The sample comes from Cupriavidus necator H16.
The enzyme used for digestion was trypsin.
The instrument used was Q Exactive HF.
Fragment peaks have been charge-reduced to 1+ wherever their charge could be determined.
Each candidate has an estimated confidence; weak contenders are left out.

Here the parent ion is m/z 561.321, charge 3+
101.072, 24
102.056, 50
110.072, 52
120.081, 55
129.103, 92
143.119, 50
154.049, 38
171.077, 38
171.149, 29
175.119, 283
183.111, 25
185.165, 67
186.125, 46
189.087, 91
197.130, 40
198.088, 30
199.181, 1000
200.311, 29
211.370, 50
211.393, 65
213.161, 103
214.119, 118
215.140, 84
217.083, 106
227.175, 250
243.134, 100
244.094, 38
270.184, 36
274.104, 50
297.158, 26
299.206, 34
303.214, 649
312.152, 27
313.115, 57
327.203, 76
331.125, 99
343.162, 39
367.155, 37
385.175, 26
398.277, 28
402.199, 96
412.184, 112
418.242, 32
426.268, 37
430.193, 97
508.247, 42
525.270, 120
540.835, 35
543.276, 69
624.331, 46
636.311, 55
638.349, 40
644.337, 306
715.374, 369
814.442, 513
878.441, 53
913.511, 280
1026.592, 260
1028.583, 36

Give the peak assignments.
* 102.056 = imm. E
* 175.119 = y1
* 185.165 = VL-28 internal
* 189.087 = SE-28 internal
* 199.181 = a2
* 213.161 = VL internal
* 214.119 = GGV internal
* 217.083 = SE internal
* 227.175 = b2
* 244.094 = EGG internal
* 270.184 = GVL internal
* 274.104 = SEG internal
* 303.214 = y2
* 327.203 = GGVL internal
* 331.125 = SEGG internal
* 343.162 = EGGV internal
* 418.242 = y3
* 638.349 = b7-18
* 644.337 = y5
* 715.374 = y6
* 814.442 = y7
* 913.511 = y8
* 1026.592 = y9

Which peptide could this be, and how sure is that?
LLSEGGVLVVAPEDKR (confident, 99%)